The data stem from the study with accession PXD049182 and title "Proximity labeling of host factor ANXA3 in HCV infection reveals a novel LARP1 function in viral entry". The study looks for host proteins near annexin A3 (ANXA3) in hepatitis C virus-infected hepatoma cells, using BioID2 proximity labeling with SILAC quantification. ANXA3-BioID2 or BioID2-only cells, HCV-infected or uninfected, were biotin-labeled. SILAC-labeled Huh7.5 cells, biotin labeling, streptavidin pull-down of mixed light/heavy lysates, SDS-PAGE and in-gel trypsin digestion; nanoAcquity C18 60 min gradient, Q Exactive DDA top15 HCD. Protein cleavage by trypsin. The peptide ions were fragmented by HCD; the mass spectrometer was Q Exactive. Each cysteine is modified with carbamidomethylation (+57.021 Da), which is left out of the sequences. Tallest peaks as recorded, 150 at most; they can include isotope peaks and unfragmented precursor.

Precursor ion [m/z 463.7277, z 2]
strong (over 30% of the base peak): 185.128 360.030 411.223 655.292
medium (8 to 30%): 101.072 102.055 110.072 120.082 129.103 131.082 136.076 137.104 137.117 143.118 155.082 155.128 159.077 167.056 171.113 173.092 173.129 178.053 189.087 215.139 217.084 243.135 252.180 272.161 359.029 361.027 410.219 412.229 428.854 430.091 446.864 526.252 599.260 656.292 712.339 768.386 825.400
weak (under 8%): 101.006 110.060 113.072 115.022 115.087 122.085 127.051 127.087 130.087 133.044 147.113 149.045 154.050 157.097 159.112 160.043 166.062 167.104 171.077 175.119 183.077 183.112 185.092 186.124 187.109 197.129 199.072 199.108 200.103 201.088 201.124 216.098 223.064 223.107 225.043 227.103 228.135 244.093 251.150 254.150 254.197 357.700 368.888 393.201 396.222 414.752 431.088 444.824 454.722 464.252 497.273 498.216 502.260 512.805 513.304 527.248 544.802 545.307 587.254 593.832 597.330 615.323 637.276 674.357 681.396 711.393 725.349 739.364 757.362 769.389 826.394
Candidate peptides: {"TGLEDPER[+10.0083]": "99%"}
Mods: a heavy SILAC label on R8 | Elemental formula: C31[13C]6H61N7[15N]4O16 | Share of listed intensity explained: 32% | Protein: Myosin-10 (MYH10, P35580) | Location: 5-12 | Measured neutral mass: 925.441 Da | Stretches of unproven order: P6-E7
Identified fragments: E immonium = 102.055, a2 = 131.082, b2 = 159.077, y1 = 185.128, b3-H2O = 254.150, b3 = 272.161, y3 = 411.223, y3 13C = 412.229, parent-H2O^2+ = 454.722, b5-H2O = 498.216, y4 = 526.252, y5 = 655.292, y5 13C = 656.292, y7 = 825.400